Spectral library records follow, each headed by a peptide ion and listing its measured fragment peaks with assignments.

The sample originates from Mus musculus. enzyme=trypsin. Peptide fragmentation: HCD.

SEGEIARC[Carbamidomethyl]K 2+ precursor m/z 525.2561
102.0554 18 = immonium E / 110.0717 6 / 126.0552 28 / 129.1026 35 = y1-H2O / 130.0865 8 = y1-NH3 / 133.0721 4 / 136.0761 7 / 143.1181 4 / 143.3060 4 / 144.0658 5 /
144.0860 3 / 145.0723 7 / 146.5789 3 / 147.0765 4 / 147.1130 31 = y1 / 154.0500 28 / 159.0764 7 = int EG-CO / 159.1131 5 / 169.0609 7 = int EG-H2O / 171.0764 35 /
172.0604 6 / 181.0610 8 / 182.0117 3 / 183.1133 7 / 186.1244 4 / 187.0714 22 = int EG / 189.0788 5 / 189.0872 100 = a2 / 199.0717 5 = b2-H2O / 204.1346 6 /
217.0821 69 = b2 / 228.2510 4 / 245.0770 5 / 247.8665 4 / 268.1132 4 / 274.1038 17 = b3 / 279.0270 4 / 300.1549 4 = int GEI / 307.1440 8 = y2 / 317.1177 5 /
324.1866 9 = y5^2+ / 375.1530 4 / 403.2379 6 / 406.1870 14 / 417.2182 30 = y7^2+ / 446.2174 5 = y3-NH3 / 448.0184 4 / 463.2444 9 = y3 / 463.7244 4 / 517.2559 4 = y4-NH3 /
519.2707 6 / 527.2931 5 / 534.2824 56 = y4 / 647.3668 42 = y5 / 705.3349 26 / 732.0456 5 / 755.5701 5 / 776.4045 13 = y6 / 816.4041 9 = y7-NH3 / 833.4308 93 = y7 /
937.0131 4
Match confidence: 99%

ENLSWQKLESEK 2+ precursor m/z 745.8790
101.0714 12 = immonium Q / 102.0555 27 = a1 / 120.0813 20 / 124.0875 8 / 129.1026 64 = y1-H2O / 130.0656 9 / 130.0866 36 = y1-NH3 / 133.0723 7 / 136.0760 34 / 145.0724 8 /
147.1131 53 = y1 / 159.0920 52 = immonium W / 171.1495 8 / 181.0610 15 / 183.1136 8 = int LS-H2O / 199.0718 26 = int ES-H2O / 200.1397 11 = int NL-CO / 201.1237 11 = int LS / 209.0562 10 / 216.0984 15 = a2 /
217.0819 6 = int ES / 226.0826 73 = b2-H2O / 227.0666 13 = b2-NH3 / 228.1344 8 = int NL / 239.1505 9 / 240.1347 22 / 243.1344 7 = int LE / 244.0932 100 = b2 / 246.1244 10 = int SW-CO / 256.1084 6 = int SW-H2O /
257.1609 8 = int QK / 258.1453 17 = y2-H2O / 274.1192 16 = int SW / 276.1557 13 = y2 / 294.1447 13 / 298.1193 9 / 311.1718 18 / 315.1459 21 = int WQ / 339.1668 13 = b3-H2O / 357.1770 15 = b3 /
363.1876 40 = y3 / 402.1773 7 = int SWQ / 408.1873 14 / 409.1693 10 / 426.1978 23 = b4-H2O / 474.2204 14 = y4-H2O / 492.2298 19 = y4 / 524.2778 7 = y8^2+ / 556.3241 7 = int WQKL / 567.7927 9 = y9^2+ /
587.3030 7 = y5-H2O / 594.2672 9 / 605.3148 40 = y5 / 625.3449 6 / 643.3601 11 / 733.4106 35 = y6 / 736.8749 8 = precursor-H2O^2+ / 772.3977 10 / 843.4603 10 = y7-H2O / 844.4421 21 = y7-NH3 /
861.4682 22 = y7 / 1047.5472 24 = y8 / 1134.5813 28 = y9 / 1247.6624 6 = y10
Match confidence: 99%

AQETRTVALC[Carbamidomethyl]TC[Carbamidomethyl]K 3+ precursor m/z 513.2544
101.0713 8 = immonium Q / 102.0553 17 = immonium E / 110.0717 46 / 115.0869 47 / 115.9964 8 / 120.0811 18 / 129.1024 78 = y1-H2O / 130.0863 48 = y1-NH3 / 133.0432 44 = immonium C(cam) / 135.8031 11 /
135.8076 9 / 136.0758 84 / 137.2902 9 / 143.0815 31 / 145.0970 8 / 147.1129 100 = y1 / 149.0235 14 / 163.2215 7 / 163.4808 8 / 163.8095 8 /
166.0502 9 / 173.1283 8 / 173.1566 9 / 183.0766 56 = b2-NH3 / 183.1129 12 / 191.7582 7 / 200.1030 36 = b2 / 201.1231 30 / 205.5419 9 / 217.0818 8 /
223.1082 74 / 230.1136 9 / 230.5940 8 / 234.0177 7 / 244.1655 11 / 258.1452 18 / 262.0866 9 / 276.1562 15 / 276.4181 8 / 307.1437 56 = y2 /
310.2831 8 / 351.2627 8 / 408.1900 31 = y3 / 483.5714 13 / 565.7999 8 / 568.2214 45 = y4 / 577.4260 8 / 605.3055 18 = y10^2+ / 660.8198 12 = y11-H2O^2+ / 666.3533 10 /
669.8276 52 = y11^2+ / 681.3052 11 = y5 / 682.5339 11 / 725.3408 13 = y12-NH3^2+ / 752.3423 13 = y6 / 771.4376 13 / 786.4053 10 = b7 / 924.0295 10 / 960.4893 9
Match confidence: 99%

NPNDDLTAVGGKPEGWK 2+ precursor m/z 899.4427
129.1024 30 = y1-H2O / 130.0864 8 = y1-NH3 / 147.1129 15 = y1 / 159.0917 6 = immonium W / 167.0818 5 / 184.1082 15 = a2 / 186.1238 9 = int GK / 194.0926 7 = b2-H2O / 195.0766 19 = b2-NH3 / 211.1188 7 /
212.1031 31 = b2 / 227.1027 10 = int PE / 230.0772 10 = int ND / 243.1453 9 = int GGK / 284.1242 12 = int PEG / 291.1088 11 / 292.0929 15 / 309.1194 13 = b3-NH3 / 326.1474 5 = b3 / 327.1298 25 = int PND /
333.1917 9 = y2 / 342.2134 6 = int VGGK / 345.1041 11 = int NDD / 365.1092 6 / 390.2135 28 = y3 / 407.1201 11 / 424.1457 10 = b4-NH3 / 425.1298 7 / 441.1726 7 = b4 / 442.1569 36 = int PNDD /
442.2072 18 / 469.2412 7 / 470.2028 13 = int PEGW / 480.1363 8 / 488.2134 5 / 498.2205 5 / 519.2552 5 = y4 / 521.1631 6 / 522.1464 13 / 526.2626 5 /
527.2459 5 / 538.1859 6 = b5-H2O / 539.1735 18 = b5-NH3 / 555.2414 9 = int PNDDL / 556.2002 10 = b5 / 598.2983 13 = y5-H2O / 616.3089 100 = y5 / 624.2617 5 / 638.2767 5 / 641.2891 5 = a6 /
652.2583 8 = b6-NH3 / 669.2828 7 = b6 / 712.3418 13 / 735.2906 6 / 744.4027 9 = y6 / 801.4263 11 = y7 / 842.4202 7 = y16^2+ / 858.4467 64 = y8 / 957.5156 29 = y9 / 1028.5526 26 = y10 /
1129.6007 26 = y11 / 1242.6862 7 = y12 / 1357.7134 4 = y13 / 1472.7382 5 = y14
Match confidence: 99%